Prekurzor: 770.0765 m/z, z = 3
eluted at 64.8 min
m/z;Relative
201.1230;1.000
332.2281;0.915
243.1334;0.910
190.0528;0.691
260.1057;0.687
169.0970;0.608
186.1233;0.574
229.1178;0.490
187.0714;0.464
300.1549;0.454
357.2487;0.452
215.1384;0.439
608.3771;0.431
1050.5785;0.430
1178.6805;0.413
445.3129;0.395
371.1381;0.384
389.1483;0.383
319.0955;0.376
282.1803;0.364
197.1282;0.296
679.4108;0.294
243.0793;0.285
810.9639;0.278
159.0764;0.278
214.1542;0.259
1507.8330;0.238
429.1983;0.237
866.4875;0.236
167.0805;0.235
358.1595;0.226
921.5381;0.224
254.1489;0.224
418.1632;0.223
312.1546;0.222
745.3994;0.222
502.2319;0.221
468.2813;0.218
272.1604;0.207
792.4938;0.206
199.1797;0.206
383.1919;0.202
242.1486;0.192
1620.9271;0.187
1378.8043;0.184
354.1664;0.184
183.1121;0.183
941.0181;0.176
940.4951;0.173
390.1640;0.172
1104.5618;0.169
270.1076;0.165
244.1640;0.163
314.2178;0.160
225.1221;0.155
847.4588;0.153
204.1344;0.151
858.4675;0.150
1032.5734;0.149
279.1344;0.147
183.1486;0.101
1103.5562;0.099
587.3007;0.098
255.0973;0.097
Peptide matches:
* ADLEMQIESLKEELAYLKK[Carbamidomethyl]: likely, 75%
Peak assignments: 159.0764 a2, 186.1233 y1-H2O, 187.0714 b2, 204.1344 y1, 272.1604 a3, 300.1549 b3, 314.2178 y2-H2O, 332.2281 y2, 358.1595 int(DLE), 371.1381 int(EMQ-H2O), 389.1483 int(EMQ), 429.1983 b4, 445.3129 y3, 502.2319 int(LEMQ), 608.3771 y4, 679.4108 y5, 792.4938 y6, 810.9639 y13++, 866.4875 y14-NH3++, 921.5381 y7, 1032.5734 y8-H2O, 1050.5785 y8, 1178.6805 y9, 1378.8043 y11, 1507.8330 y12, 1620.9271 y13

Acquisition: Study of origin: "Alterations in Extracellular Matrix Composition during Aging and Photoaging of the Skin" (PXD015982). Sample from Homo sapiens. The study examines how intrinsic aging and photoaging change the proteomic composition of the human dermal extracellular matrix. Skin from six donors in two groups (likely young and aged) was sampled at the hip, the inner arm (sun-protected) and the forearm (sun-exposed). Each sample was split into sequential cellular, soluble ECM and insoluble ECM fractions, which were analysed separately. Conditions of this sample: material: skin, inner arm (sun-protected). Peptides were generated by digestion with trypsin. The spectra were recorded on LTQ Orbitrap Velos.